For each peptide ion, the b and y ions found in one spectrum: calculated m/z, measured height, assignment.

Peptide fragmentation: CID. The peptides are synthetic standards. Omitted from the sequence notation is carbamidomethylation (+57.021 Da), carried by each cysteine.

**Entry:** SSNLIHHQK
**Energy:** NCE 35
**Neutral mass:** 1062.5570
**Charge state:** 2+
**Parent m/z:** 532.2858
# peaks
175.071(6.1) [b2]
275.148(36.4) [y4 2+]
275.171(36.4) [y2]
289.114(24.5) [b3]
331.690(2.9) [y5 2+]
388.232(7.5) [y6 2+]
395.204(4.0) [b7 2+]
402.198(54.0) [b4]
412.230(71.6) [y3]
445.254(67.7) [y7 2+]
459.233(27.3) [b8 2+]
488.770(17.0) [y8 2+]
515.282(87.2) [b5]
549.289(100.0) [y4]
652.341(58.6) [b6]
662.373(95.0) [y5]
775.457(24.4) [y6]
789.400(56.2) [b7]
889.500(17.8) [y7]
917.459(36.4) [b8]
976.532(0.4) [y8]

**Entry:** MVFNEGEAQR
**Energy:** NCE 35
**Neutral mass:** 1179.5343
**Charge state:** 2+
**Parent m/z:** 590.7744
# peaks
175.119(10.8) [y1]
231.116(27.4) [b2]
303.178(31.3) [y2]
345.164(1.1) [y6 2+]
374.215(31.2) [y3]
378.185(10.9) [b3]
402.186(1.0) [y7 2+]
475.720(78.9) [y8 2+]
492.228(7.2) [b4]
503.257(26.1) [y4]
525.254(11.2) [y9 2+]
560.279(86.7) [y5]
621.270(30.1) [b5]
678.292(6.2) [b6]
689.321(25.0) [y6]
803.364(40.8) [y7]
807.334(10.4) [b7]
878.371(11.3) [b8]
950.433(100.0) [y8]
1006.430(12.7) [b9]
1049.501(4.9) [y9]

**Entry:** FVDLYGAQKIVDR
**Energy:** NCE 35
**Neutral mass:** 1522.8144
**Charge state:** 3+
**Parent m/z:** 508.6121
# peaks
175.119(0.9) [y1]
195.111(0.1) [y3 2+]
247.144(6.7) [b2]
251.653(0.1) [y4 2+]
290.146(0.2) [y2]
315.700(0.2) [y5 2+]
362.171(1.9) [b3]
389.214(1.7) [y3]
415.248(0.5) [y7 2+]
443.759(2.8) [y8 2+]
475.255(1.3) [b4]
502.298(2.4) [y4]
511.769(0.1) [b9 2+]
525.291(7.3) [y9 2+]
568.311(1.4) [b10 2+]
581.833(2.7) [y10 2+]
617.845(0.2) [b11 2+]
630.393(1.3) [y5]
638.318(0.8) [b5]
639.346(100.0) [y11 2+]
675.359(1.4) [b12 2+]
688.880(4.7) [y12 2+]
695.340(0.2) [b6]
758.452(0.1) [y6]
766.377(0.1) [b7]
829.489(0.1) [y7]
886.510(0.1) [y8]
894.436(0.4) [b8]
1022.531(0.4) [b9]
1135.615(0.1) [b10]

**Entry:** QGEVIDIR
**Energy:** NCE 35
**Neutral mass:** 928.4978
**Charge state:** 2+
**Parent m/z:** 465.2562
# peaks
175.119(7.6) [y1]
186.087(2.0) [b2]
258.661(0.6) [y4 2+]
288.203(97.2) [y2]
308.195(1.9) [y5 2+]
315.130(7.5) [b3]
372.716(1.2) [y6 2+]
401.227(0.5) [y7 2+]
403.230(100.0) [y3]
414.198(6.4) [b4]
516.314(70.4) [y4]
527.282(2.8) [b5]
615.382(20.0) [y5]
642.309(44.9) [b6]
744.425(5.3) [y6]
755.393(1.5) [b7]
801.446(2.2) [y7]

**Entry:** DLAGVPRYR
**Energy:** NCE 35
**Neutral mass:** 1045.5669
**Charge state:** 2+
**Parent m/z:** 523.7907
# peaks
175.119(1.9) [y1]
229.118(4.2) [b2]
296.172(4.1) [y4 2+]
300.155(1.8) [b3]
338.182(1.9) [y2]
345.706(1.3) [y5 2+]
355.203(0.3) [b7 2+]
357.177(6.8) [b4]
374.217(3.1) [y6 2+]
409.735(8.9) [y7 2+]
456.245(2.4) [b5]
466.277(100.0) [y8 2+]
494.283(0.4) [y3]
553.298(0.1) [b6]
591.336(13.4) [y4]
690.405(0.5) [y5]
709.399(1.5) [b7]
747.426(2.7) [y6]
818.463(2.0) [y7]
872.462(2.7) [b8]

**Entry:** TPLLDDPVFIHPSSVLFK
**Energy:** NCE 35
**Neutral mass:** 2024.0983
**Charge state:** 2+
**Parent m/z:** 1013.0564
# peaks
294.181(1.3) [y2]
312.192(4.9) [b3]
407.265(6.4) [y3]
425.276(5.2) [b4]
506.334(1.6) [y4]
514.300(0.4) [y9 2+]
540.303(14.9) [b5]
587.835(2.7) [y10 2+]
593.366(2.9) [y5]
637.369(9.6) [y11 2+]
655.330(55.2) [b6]
673.361(2.1) [b12 2+]
680.398(4.1) [y6]
685.895(8.1) [y12 2+]
716.877(2.2) [b13 2+]
743.409(9.5) [y13 2+]
752.383(0.6) [b7]
760.393(1.0) [b14 2+]
777.451(63.8) [y7]
800.922(6.2) [y14 2+]
809.927(1.8) [b15 2+]
851.451(10.6) [b8]
857.464(22.0) [y15 2+]
866.469(6.8) [b16 2+]
914.006(10.3) [y16 2+]
914.509(64.9) [y8]
940.004(10.3) [b17 2+]
998.519(6.9) [b9]
1027.594(16.2) [y9]
1111.603(23.7) [b10]
1174.662(23.1) [y10]
1248.662(39.4) [b11]
1273.730(3.7) [y11]
1345.715(1.2) [b12]
1370.783(100.0) [y12]
1432.747(2.9) [b13]
1485.810(25.8) [y13]
1519.779(0.2) [b14]
1600.837(21.5) [y14]
1618.848(5.1) [b15]
1713.921(4.4) [y15]
1731.932(5.2) [b16]
1827.005(1.1) [y16]
1879.000(2.4) [b17]

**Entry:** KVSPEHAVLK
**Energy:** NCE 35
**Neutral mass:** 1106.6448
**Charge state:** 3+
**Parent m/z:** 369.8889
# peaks
147.113(9.8) [y1]
158.105(0.1) [b3 2+]
180.136(0.1) [y3 2+]
206.631(0.3) [b4 2+]
228.171(2.1) [b2]
260.197(4.8) [y2]
271.153(1.4) [b5 2+]
284.184(27.9) [y5 2+]
315.203(1.4) [b3]
339.682(30.2) [b6 2+]
348.706(1.6) [y6 2+]
359.265(14.3) [y3]
375.201(3.4) [b7 2+]
397.232(52.1) [y7 2+]
412.255(1.8) [b4]
424.735(14.5) [b8 2+]
430.302(30.4) [y4]
440.748(100.0) [y8 2+]
481.277(48.0) [b9 2+]
490.282(48.5) [y9 2+]
541.298(11.3) [b5]
567.361(7.3) [y5]
678.357(1.4) [b6]
696.404(1.0) [y6]
749.394(1.2) [b7]
793.457(7.6) [y7]
848.462(1.2) [b8]
880.489(0.4) [y8]

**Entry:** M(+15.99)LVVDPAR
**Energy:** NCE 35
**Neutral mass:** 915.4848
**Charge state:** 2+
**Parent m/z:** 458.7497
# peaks
175.119(1.8) [y1]
229.622(0.1) [y4 2+]
246.156(0.6) [y2]
261.127(37.8) [b2]
279.156(0.1) [y5 2+]
328.690(0.8) [y6 2+]
343.209(54.5) [y3]
360.195(83.0) [b3]
385.232(0.3) [y7 2+]
459.264(0.1) [b4]
557.304(100.0) [y5]
574.291(15.3) [b5]
656.373(63.2) [y6]
671.343(0.1) [b6]
742.380(0.6) [b7]
769.457(2.4) [y7]

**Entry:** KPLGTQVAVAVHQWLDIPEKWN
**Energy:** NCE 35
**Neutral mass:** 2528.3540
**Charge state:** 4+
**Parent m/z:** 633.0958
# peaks
226.155(0.1) [b2]
249.158(0.1) [b5 2+]
313.187(0.1) [b6 2+]
319.140(0.7) [y2]
337.169(24.1) [y5 2+]
339.239(0.1) [b3]
362.721(0.4) [b7 2+]
393.711(2.9) [y6 2+]
398.240(1.0) [b8 2+]
401.240(0.1) [b12 3+]
443.926(0.2) [b13 3+]
447.235(1.6) [y3]
447.774(1.6) [b9 2+]
451.224(0.5) [y7 2+]
483.293(2.4) [b10 2+]
489.246(0.1) [y11 3+]
497.308(0.4) [b5]
505.953(4.0) [b14 3+]
507.766(0.5) [y8 2+]
522.268(0.1) [y12 3+]
532.827(0.8) [b11 2+]
543.647(6.2) [b15 3+]
545.947(0.1) [y13 3+]
576.278(3.1) [y4]
601.356(0.9) [b12 2+]
625.367(0.4) [b6]
635.672(0.1) [y16 3+]
652.035(0.4) [b18 3+]
664.835(0.1) [y10 2+]
665.385(2.6) [b13 2+]
673.330(59.3) [y5]
678.358(0.1) [y17 3+]
695.049(0.1) [b19 3+]
724.435(0.5) [b7]
733.365(0.2) [y11 2+]
737.748(0.6) [b20 3+]
758.425(15.9) [b14 2+]
768.743(0.6) [y20 3+]
782.899(1.5) [y12 2+]
786.414(1.5) [y6]
795.472(0.9) [b8]
799.774(7.2) [b21 3+]
801.094(4.5) [y21 3+]
814.967(10.9) [b15 2+]
818.418(1.5) [y13 2+]
867.952(2.2) [y14 2+]
872.481(100.0) [b16 2+]
894.541(0.7) [b9]
901.441(4.8) [y7]
903.470(1.6) [y15 2+]
929.023(49.5) [b17 2+]
953.005(0.2) [y16 2+]
965.578(0.1) [b10]
977.549(0.1) [b18 2+]
1014.525(0.1) [y8]
1017.034(0.1) [y17 2+]
1042.070(0.1) [b19 2+]
1064.646(0.1) [b11]
1067.558(0.1) [y18 2+]
1096.068(0.1) [y19 2+]
1106.118(0.7) [b20 2+]
1201.705(0.1) [b12]
1328.663(0.1) [y10]

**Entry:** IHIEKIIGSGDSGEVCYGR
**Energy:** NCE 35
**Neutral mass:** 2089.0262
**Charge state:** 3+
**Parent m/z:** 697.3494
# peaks
198.106(0.2) [y3 2+]
232.140(1.9) [y2]
247.142(0.2) [b4 2+]
251.150(14.8) [b2]
278.121(0.5) [y4 2+]
327.655(1.1) [y5 2+]
364.234(8.1) [b3]
367.732(1.9) [b6 2+]
392.176(0.6) [y6 2+]
395.204(5.8) [y3]
424.274(2.9) [b7 2+]
464.203(4.8) [y8 2+]
493.277(3.3) [b4]
496.300(3.0) [b9 2+]
524.811(5.0) [b10 2+]
550.227(6.2) [y10 2+]
555.234(19.1) [y4]
582.325(17.4) [b11 2+]
593.743(3.5) [y11 2+]
621.372(3.9) [b5]
622.254(9.1) [y12 2+]
625.841(10.9) [b12 2+]
654.303(37.9) [y5]
654.351(37.9) [b13 2+]
678.796(7.5) [y13 2+]
718.873(14.1) [b14 2+]
734.456(4.2) [b6]
735.338(3.6) [y14 2+]
768.407(8.0) [b15 2+]
783.345(6.8) [y6]
799.386(6.0) [y15 2+]
840.367(18.2) [y7]
847.540(7.7) [b7]
848.422(7.9) [b16 2+]
863.907(23.6) [y16 2+]
904.561(4.3) [b8]
920.449(100.0) [y17 2+]
927.399(15.9) [y8]
929.954(6.0) [b17 2+]
958.465(2.3) [b18 2+]
991.594(1.7) [b9]
1042.426(16.0) [y9]
1048.615(1.8) [b10]
1099.447(4.9) [y10]
1163.642(1.8) [b11]
1186.479(3.8) [y11]
1243.501(7.8) [y12]
1250.674(0.4) [b12]
1307.695(0.4) [b13]
1356.585(2.4) [y13]
1436.738(0.3) [b14]
1469.669(0.5) [y14]

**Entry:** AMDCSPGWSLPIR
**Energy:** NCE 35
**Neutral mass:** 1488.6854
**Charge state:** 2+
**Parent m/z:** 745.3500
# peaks
288.203(0.7) [y2]
318.112(5.2) [b3]
385.256(53.8) [y3]
386.229(7.4) [y6 2+]
414.740(0.1) [y7 2+]
463.266(2.5) [y8 2+]
478.142(4.0) [b4]
498.340(22.1) [y4]
506.782(1.9) [y9 2+]
565.174(17.8) [b5]
585.372(53.8) [y5]
586.798(16.1) [y10 2+]
644.311(19.6) [y11 2+]
662.227(1.9) [b6]
709.831(3.0) [y12 2+]
719.249(4.9) [b7]
771.451(8.3) [y6]
828.473(6.2) [y7]
905.328(30.7) [b8]
925.525(100.0) [y8]
992.360(11.9) [b9]
1012.557(25.4) [y9]
1105.444(31.9) [b10]
1172.588(6.9) [y10]
1202.497(0.6) [b11]
1287.615(9.7) [y11]
1315.581(5.0) [b12]

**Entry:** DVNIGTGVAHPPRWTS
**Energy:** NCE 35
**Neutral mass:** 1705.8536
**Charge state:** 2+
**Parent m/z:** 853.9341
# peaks
329.146(2.7) [b3]
393.177(0.6) [y3]
442.230(1.6) [b4]
476.243(0.7) [y8 2+]
499.251(1.0) [b5]
531.272(0.7) [b11 2+]
549.278(3.0) [y4]
554.288(1.4) [y10 2+]
600.299(1.5) [b6]
604.812(1.8) [y11 2+]
633.323(4.2) [y12 2+]
646.331(4.9) [y5]
657.849(4.5) [b13 2+]
689.865(4.6) [y13 2+]
743.383(100.0) [y6]
746.886(7.0) [y14 2+]
750.889(4.7) [b14 2+]
756.389(4.2) [b8]
796.421(20.5) [y15 2+]
801.413(15.6) [b15 2+]
827.426(7.9) [b9]
880.442(15.6) [y7]
951.480(11.8) [y8]
964.485(49.0) [b10]
1050.548(2.6) [y9]
1061.537(2.8) [b11]
1107.569(6.0) [y10]
1158.590(1.1) [b12]
1208.617(2.9) [y11]
1265.639(10.9) [y12]
1314.691(0.4) [b13]
1378.723(0.7) [y13]
1492.766(0.4) [y14]
1500.771(0.1) [b14]